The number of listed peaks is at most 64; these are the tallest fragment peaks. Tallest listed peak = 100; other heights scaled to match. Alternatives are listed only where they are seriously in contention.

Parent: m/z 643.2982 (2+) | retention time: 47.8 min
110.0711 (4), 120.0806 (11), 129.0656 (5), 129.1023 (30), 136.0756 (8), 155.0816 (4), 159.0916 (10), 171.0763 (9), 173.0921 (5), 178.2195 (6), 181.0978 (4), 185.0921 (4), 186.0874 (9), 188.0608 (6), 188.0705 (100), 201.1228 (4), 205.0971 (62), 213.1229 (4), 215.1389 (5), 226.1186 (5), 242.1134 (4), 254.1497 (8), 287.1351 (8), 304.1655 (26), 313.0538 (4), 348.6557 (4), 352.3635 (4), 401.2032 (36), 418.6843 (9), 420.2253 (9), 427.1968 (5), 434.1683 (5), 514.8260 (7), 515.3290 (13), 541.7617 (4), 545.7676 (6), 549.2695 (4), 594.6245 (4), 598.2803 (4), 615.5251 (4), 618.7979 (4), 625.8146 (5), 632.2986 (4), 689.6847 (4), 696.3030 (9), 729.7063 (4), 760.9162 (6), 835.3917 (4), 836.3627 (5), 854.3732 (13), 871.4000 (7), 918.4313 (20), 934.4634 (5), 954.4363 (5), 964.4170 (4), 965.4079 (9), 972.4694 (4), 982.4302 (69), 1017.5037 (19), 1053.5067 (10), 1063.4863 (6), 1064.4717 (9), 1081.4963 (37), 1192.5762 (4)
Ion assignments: y1 +W (205.0971); y2 +V (304.1655); b3 +KYQ (420.2253); b4 +E (549.2695); b5 +M(+15.99) (696.3030); b5(2+) (348.6557); b7 +TG (854.3732); b8 +Q (982.4302); b9 +V (1081.4963); b7-18 (836.3627); b7-18(2+) (418.6843); b8-64 (918.4313); b8-18 (964.4170); b8-17 (965.4079); b9-64 (1017.5037); b9-18 (1063.4863); b9-17 (1064.4717); a8 (954.4363); a9 (1053.5067); int(GQ) (186.0874); int(TGQ) (287.1351); int(M(+15.99)TGQ) (434.1683); Imm-Y (136.0756); Imm-W (159.0916)
Hits:
  KYQEM(+15.99)TGQVW (99%)
Modified residues: oxidation on M5; Monoisotopic mass: 1284.5809 Da; Mass error: +0.8 ppm; Explained intensity: 51%; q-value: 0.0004; Protein: Thyroid hormone-inducible hepatic protein (THRSP, Q92748); Taxon: Homo sapiens; Neutral mass: 1284.582 Da

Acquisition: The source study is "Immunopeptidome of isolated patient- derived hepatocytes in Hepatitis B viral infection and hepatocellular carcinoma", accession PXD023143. Species of origin: Homo sapiens. Sample details: extract: HLA-I bound peptides (immunoprecipitation). Protease: none. Peptides were fragmented with HCD and the spectra were recorded on Orbitrap Fusion Lumos.